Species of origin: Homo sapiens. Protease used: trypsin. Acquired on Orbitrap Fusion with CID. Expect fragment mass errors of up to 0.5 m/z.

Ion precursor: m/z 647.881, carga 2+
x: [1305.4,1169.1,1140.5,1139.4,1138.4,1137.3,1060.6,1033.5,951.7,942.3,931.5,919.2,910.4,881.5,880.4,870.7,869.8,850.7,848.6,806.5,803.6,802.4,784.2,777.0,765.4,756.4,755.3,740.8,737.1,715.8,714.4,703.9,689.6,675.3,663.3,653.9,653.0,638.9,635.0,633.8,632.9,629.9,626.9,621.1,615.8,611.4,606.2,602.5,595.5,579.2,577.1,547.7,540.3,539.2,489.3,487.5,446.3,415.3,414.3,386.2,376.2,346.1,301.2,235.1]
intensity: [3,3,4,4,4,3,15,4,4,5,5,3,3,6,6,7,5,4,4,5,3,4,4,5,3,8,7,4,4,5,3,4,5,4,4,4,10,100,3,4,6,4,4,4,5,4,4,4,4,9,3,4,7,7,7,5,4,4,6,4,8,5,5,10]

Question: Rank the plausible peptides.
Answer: HPEELSLLK(+229.16) - 99%

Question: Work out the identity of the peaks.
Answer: {"376.2": "y1 +K(+229.16)", "489.3": "y2 +L", "602.5": "y3 +L", "802.4": "y5 +LS", "931.5": "y6 +E", "1060.6": "y7 +E", "579.2": "y8(2+) +P", "235.1": "b2 +HP", "606.2": "b5 +EEL", "806.5": "b7 +SL", "346.1": "b3-18", "675.3": "b6-18", "638.9": "parent-18(2+)"}

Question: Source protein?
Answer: Fermitin family homolog 2 (FERMT2, Q96AC1), residues 134 to 142.